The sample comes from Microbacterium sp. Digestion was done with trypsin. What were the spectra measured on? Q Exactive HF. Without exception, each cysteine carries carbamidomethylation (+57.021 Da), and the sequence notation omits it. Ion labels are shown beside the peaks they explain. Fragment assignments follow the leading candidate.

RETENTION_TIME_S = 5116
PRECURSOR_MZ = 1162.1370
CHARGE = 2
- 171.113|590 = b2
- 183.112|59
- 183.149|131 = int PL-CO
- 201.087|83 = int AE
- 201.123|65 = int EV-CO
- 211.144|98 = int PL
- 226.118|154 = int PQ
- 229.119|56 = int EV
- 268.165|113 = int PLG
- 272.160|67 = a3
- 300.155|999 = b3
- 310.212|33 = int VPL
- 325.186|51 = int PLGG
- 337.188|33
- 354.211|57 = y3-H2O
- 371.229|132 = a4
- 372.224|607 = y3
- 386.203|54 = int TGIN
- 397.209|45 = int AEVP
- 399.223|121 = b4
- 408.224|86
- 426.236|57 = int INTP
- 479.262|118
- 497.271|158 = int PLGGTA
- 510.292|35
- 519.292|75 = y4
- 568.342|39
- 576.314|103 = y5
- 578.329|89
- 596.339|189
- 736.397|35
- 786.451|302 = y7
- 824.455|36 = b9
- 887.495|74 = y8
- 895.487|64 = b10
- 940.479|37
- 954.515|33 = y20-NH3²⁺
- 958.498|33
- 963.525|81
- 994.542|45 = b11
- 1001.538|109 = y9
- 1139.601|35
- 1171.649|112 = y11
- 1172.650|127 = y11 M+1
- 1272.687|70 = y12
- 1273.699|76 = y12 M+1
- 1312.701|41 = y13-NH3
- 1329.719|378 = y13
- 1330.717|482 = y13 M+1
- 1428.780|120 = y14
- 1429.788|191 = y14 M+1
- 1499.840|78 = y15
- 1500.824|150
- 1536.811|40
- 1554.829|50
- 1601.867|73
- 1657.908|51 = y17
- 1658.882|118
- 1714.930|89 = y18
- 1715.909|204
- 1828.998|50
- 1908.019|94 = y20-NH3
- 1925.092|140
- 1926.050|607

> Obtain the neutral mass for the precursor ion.
Taking the proton mass 1.00728 off the m/z and then multiplying by 2 gives 2322.259 Da.

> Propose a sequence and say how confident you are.
VAEVPLGGTAVGTGINTPLGFPQK [near certain, 99%]

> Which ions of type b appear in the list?
b2, b3, b4, b9, b10 and b11.

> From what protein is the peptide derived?
Fumarate hydratase class II (fumC, A0AAD3X3T4, Microbacterium maritypicum), residues 218 to 241; the same sequence is also encoded elsewhere (other genes: 1).

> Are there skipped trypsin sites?
No missed cleavages.